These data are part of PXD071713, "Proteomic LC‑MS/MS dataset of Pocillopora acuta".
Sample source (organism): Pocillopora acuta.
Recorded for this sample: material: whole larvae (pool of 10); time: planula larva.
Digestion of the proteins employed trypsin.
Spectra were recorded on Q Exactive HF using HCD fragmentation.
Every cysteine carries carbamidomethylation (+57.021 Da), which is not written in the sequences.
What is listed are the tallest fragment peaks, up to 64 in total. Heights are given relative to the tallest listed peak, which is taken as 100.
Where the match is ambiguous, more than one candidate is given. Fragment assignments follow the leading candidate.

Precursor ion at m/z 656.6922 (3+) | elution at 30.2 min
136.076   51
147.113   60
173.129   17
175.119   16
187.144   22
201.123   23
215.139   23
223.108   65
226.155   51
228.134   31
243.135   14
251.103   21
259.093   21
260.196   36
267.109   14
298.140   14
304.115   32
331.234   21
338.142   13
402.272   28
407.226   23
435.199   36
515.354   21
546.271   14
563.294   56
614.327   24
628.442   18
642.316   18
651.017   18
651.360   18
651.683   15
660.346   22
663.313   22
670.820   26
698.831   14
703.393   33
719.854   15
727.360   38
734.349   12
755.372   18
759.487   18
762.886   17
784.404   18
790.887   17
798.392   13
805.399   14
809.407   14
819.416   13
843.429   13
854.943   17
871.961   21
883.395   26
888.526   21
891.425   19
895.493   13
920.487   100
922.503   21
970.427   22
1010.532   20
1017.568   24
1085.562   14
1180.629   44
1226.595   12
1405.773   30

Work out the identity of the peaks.
y16^2 = 920.487; y1 = 147.113; b5 = 563.294; b2 = 226.155; imm Y = 136.076; y10 = 1180.629; b12^2 = 727.360; internal PAEH = 435.199; y2 = 260.196; y12^2 = 703.393; y12 = 1405.773; y4 = 402.272; b11^2 = 670.820; y9 = 1017.568; b6 = 660.346; y15^2 = 871.961; y5 = 515.354; y8 = 888.526; y3 = 331.234; internal EE = 259.093; y6 = 628.442; precursor-NH3^3 = 651.017; y7 = 759.487; b15^2 = 854.943; internal PAE = 298.140; internal EH = 267.109; b5-NH3 = 546.271; b14^2 = 819.416

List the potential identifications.
KPAEHPKYEEMIIAAIK [confident, 99%]

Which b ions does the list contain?
b2, b5, b6, b11, b12, b14 and b15.

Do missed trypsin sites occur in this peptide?
Missed cleavage count: 1; located after K7.

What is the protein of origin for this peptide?
H15 domain-containing protein (pdam_00013847, A0A3M6UXP4, Pocillopora damicornis), residues 19 to 35 (not unique: other genes encoding it, 1).